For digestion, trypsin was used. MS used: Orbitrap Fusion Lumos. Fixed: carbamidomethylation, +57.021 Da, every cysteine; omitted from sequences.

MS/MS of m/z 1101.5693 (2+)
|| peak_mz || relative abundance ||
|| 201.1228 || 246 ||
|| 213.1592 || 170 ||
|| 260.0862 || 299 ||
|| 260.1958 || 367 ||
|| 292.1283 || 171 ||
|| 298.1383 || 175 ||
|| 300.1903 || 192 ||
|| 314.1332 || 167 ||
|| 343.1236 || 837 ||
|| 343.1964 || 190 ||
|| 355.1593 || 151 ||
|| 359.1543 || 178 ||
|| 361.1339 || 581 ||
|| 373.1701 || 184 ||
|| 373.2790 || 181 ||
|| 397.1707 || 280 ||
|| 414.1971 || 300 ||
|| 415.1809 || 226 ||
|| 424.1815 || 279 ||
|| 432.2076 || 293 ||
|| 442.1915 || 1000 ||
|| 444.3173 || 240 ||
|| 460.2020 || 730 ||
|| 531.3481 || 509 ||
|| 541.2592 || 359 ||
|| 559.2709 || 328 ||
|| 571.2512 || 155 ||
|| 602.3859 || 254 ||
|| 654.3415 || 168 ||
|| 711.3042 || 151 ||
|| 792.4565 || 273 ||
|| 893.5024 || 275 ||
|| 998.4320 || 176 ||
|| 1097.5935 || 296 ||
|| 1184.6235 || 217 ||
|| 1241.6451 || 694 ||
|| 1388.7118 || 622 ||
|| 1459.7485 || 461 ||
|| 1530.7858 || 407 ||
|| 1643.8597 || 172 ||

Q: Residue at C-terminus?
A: It is lysine (K).

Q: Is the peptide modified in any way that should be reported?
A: Yes. What should be reported: oxidation to kynurenine on W16.

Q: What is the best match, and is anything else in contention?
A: {"SGDTVVLAAFGSGFTW(kyn)ASAIIK": "very likely"}

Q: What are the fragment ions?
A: b5-H2O (442.1915) | b4-H2O (343.1236) | b5 (460.2020) | y12 (1241.6451) | y13 (1388.7118) | b4 (361.1339) | y5 (531.3481) | y14 (1459.7485) | y15 (1530.7858) | y2 (260.1958) | b6-H2O (541.2592) | b6 (559.2709) | b3 (260.0862) | y10 (1097.5935) | a5 (432.2076) | y8 (893.5024) | y7 (792.4565) | y6 (602.3859) | int. TV (201.1228) | y4 (444.3173) | y11 (1184.6235) | int. TVV (300.1903) | int. ASAI (343.1964) | int. GDTV (373.1701) | y3 (373.2790) | y16 (1643.8597) | int. TW(kyn) (292.1283) | int. VL (213.1592) | b7-H2O (654.3415)